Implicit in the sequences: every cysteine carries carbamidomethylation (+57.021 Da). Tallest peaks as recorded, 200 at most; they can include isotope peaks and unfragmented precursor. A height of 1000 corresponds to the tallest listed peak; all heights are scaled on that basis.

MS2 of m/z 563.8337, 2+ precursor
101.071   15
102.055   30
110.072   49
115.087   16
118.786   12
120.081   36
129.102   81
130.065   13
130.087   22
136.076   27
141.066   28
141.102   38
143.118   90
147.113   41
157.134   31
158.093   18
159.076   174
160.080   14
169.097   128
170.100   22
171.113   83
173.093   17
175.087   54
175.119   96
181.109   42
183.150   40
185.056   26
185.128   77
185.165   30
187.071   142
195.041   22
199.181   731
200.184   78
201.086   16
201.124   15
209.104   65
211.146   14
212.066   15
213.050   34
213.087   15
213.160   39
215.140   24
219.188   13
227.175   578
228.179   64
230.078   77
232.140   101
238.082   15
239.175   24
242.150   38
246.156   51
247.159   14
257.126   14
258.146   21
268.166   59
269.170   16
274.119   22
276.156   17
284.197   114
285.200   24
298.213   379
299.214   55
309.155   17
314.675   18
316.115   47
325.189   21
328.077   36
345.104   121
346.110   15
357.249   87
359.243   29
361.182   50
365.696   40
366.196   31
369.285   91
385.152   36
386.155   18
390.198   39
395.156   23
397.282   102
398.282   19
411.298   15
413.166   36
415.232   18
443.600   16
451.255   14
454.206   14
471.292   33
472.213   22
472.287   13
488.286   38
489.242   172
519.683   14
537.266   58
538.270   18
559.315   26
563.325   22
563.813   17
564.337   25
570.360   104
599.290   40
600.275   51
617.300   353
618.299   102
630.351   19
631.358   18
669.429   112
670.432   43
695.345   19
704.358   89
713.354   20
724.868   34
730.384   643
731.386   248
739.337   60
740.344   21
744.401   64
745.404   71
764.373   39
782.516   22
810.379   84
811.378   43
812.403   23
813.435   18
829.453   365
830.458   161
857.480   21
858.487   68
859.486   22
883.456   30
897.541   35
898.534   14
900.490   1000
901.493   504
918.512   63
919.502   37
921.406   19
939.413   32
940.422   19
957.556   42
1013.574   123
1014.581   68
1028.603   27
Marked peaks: 175.119 [y1+] | 232.140 [y2+] | 361.182 [y3+] | 489.242 [y4+] | 617.300 [y5+] | 309.155 [y5++] | 730.384 [y6+] | 365.696 [y6++] | 829.453 [y7+] | 415.232 [y7++] | 900.490 [y8+] | 1013.574 [y9+] | 227.175 [b2+] | 298.213 [b3+] | 397.282 [b4+] | 158.093 [y1-NH3+] | 472.213 [y4-NH3+] | 599.290 [y5-H2O+] | 600.275 [y5-NH3+] | 713.354 [y6-NH3+] | 883.456 [y8-NH3+] | 199.181 [a2+] | 369.285 [a4+] | 143.118 [int(AV-CO)] | 157.134 [int(LA-CO)] | 159.076 [int(EG-CO)] | 171.113 [int(AV)] | 185.128 [int(LA)] | 185.165 [int(VL-CO)] | 187.071 [int(EG)] | 213.160 [int(VL)] | 242.150 [int(LQ)] | 257.126 [int(QQ)] | 284.197 [int(LAV)] | 101.071 [immonium Q] | 102.055 [immonium E] | 160.080 [int(EG-CO) 13C] | 200.184 [a2+ 13C] | 228.179 [b2+ 13C] | 285.200 [int(LAV) 13C] | 299.214 [b3+ 13C] | 366.196 [y6++ 13C] | 398.282 [b4+ 13C] | 618.299 [y5+ 13C] | 731.386 [y6+ 13C] | 830.458 [y7+ 13C] | 901.493 [y8+ 13C] | 1014.581 [y9+ 13C]
Putative IDs:
1. ILAVLQQEGR (firm, 99%)
Mods: none
Formula: C49H87N15O15
Calculated monoisotopic mass: 1125.6506 Da
Share of listed intensity explained: 68%
Cleavages seen: 9 of 9
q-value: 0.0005
Protein: AsnC family protein (C7S16_2725, A0AAW9D1W9)
Position in protein: 13-22
Species: Burkholderia thailandensis
Measured neutral mass: 1125.653 Da
Residues whose order the peaks leave open: none

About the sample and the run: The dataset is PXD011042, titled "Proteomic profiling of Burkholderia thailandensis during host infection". The study's record names Homo sapiens and Burkholderia thailandensis. The sample: extract: total lysate (input); fraction: gel band 9. The proteins had been digested by trypsin. Spectra from Q Exactive.